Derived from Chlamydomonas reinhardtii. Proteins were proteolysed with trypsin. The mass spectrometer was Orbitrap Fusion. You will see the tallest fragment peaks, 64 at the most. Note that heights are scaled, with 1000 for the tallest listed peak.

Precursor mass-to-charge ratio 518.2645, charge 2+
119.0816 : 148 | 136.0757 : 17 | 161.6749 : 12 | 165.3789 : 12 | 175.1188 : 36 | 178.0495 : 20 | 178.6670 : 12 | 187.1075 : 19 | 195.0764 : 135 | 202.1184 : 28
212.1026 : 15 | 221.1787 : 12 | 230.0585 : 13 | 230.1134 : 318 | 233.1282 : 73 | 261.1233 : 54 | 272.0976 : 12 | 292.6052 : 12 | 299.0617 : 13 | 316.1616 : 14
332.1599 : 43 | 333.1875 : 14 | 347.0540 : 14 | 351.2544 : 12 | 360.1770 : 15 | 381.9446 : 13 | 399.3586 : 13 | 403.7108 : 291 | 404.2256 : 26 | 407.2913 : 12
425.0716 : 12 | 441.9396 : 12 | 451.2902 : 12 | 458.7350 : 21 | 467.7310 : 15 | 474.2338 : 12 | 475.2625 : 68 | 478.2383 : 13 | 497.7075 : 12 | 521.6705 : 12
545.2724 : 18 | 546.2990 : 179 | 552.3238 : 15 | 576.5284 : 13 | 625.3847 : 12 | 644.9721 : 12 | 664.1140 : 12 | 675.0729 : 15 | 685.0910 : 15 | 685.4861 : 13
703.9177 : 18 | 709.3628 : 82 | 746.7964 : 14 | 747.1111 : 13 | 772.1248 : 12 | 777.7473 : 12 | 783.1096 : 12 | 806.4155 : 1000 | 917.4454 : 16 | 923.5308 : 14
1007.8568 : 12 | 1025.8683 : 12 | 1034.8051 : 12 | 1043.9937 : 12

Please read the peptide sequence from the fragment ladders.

Neutral mass 1034.514 Da (precursor m/z 518.2645, 2+).

Stepping through the y ions from the C-terminus, beginning from water plus a proton (19.018):
y1 175.1188: +156.1010 = R
y3 333.1875: +158.0687 = possibly A + S, or G + T
y4 404.2256: +71.0381 = A
y5 475.2625: +71.0369 = A
y6 546.2990: +71.0365 = A
y7 709.3628: +163.0638 = Y
y8 806.4155: +97.0527 = P
Final y -> MH+: 229.11 = possibly Q + T

From these steps alone: [229.11 Da]PYAAA[158.0687 Da]R.

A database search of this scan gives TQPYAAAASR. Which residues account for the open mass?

229.11 = TQ (calculated 229.106)
158.0687 = AS (calculated 158.069)
Total: 1034.515 Da calculated, 1034.514 Da from the precursor.

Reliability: 0.99
Annotation: {"imm Y": 136.0757, "y1": 175.1188, "a2": 202.1184, "b2-H2O": 212.1026, "b2": 230.1134, "PY-CO internal": 233.1282, "PY internal": 261.1233, "y3-NH3": 316.1616, "PYA internal": 332.1599, "y3": 333.1875, "y8++": 403.7108, "y4": 404.2256, "y9-H2O++": 458.7350, "PYAAA internal": 474.2338, "y5": 475.2625, "PYAAAA internal": 545.2724, "y6": 546.2990, "y7": 709.3628, "y8": 806.4155, "y9-NH3": 917.4454}